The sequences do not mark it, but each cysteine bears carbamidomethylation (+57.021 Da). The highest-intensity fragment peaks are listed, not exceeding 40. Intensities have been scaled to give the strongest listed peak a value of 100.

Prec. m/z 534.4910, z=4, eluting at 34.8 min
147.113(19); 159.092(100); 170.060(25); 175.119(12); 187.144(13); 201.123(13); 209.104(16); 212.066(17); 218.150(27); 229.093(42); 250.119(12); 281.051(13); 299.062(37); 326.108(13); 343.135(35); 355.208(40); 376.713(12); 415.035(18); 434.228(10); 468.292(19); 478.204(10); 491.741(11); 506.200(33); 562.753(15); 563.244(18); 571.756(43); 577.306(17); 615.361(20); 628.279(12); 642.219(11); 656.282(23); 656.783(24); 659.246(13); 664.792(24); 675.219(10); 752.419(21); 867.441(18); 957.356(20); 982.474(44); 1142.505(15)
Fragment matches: y1 = 147.113, Imm-W = 159.092, y2-NH3 = 201.123, internal HA = 209.104, b2-NH3 = 212.066, y2 = 218.150, b2 = 229.093, b3-NH3 = 326.108, b3 = 343.135, y3 = 355.208, y6++ = 376.713, y7++ = 434.228, y4 = 468.292, a4 = 478.204, y8++ = 491.741, b4 = 506.200, y9-H2O++ = 562.753, y9-NH3++ = 563.244, y9++ = 571.756, y5 = 615.361, y10-NH3++ = 656.282, y10-NH3++ isotope = 656.783, y10++ = 664.792, y6 = 752.419, y7 = 867.441, y8 = 982.474, y9 = 1142.505
Likeliest peptide: NNNYSTIWCN(deam)DHFIHAK
P(correct): 99%
Modified residues: deamidation on N10 | Monoisotopic mass: 2133.9327 Da | Mass error: +1.0 ppm | Share of listed intensity explained: 76% | Bond coverage: 13 of 16 | From protein: Pre-mRNA-splicing factor ATP-dependent RNA helicase PRP16 (DHX38, Q92620) | Residues: 1020-1036 | Neutral mass: 2133.935 Da

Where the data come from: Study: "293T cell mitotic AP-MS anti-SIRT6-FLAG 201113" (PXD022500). Biological source: Homo sapiens. Experimental condition: strain: HEK293T; material: cells; treatment: paclitaxel (mitotic arrest); time: mitosis; medium: DMEM with 10% fetal bovine serum; extract: anti-FLAG immunoprecipitation, in-gel digest. The protease used was trypsin. Acquired on Q Exactive HF with HCD.